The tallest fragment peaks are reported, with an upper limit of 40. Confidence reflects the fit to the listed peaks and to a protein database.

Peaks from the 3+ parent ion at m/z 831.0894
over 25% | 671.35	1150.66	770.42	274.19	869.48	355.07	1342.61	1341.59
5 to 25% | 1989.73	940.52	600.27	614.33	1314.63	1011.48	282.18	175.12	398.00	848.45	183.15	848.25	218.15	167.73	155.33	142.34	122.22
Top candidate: DAARGEPATAAGEGSPLAVVGPAGDVR [0.90]
Modifications: none
Formula: C104H171N33O38
Precursor error: +0.0 ppm
Explained intensity: 73%
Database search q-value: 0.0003
From protein: E3 ubiquitin-protein ligase (LOC113491887, A0A7E5V9D1)
Taxon: Trichoplusia ni
Observed mass: 2490.246 Da
Residues whose order the peaks leave open: D1-E6, P7-A11, G12-S15, P16-L17, P22-D25
Fragment assignments:
175.12  y1
274.19  y2
282.18  int PLA
600.27  b6
614.33  y6
671.35  y7
770.42  y8
869.48  y9
940.52  y10
1011.48  b11
1150.66  y12
1341.59  b15

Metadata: The study covers Spodoptera frugiperda and Trichoplusia ni. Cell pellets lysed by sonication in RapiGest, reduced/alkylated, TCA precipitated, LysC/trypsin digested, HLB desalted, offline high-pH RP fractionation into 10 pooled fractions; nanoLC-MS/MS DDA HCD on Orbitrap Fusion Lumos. Sample conditions: strain: High Five; material: cells; extract: tryptic peptides, high pH reversed-phase prefractionated; method: MaxQuant Andromeda peak list, HCD FTMS. Protein digestion was performed with trypsin. Note that fragments of known charge are reported as if singly charged.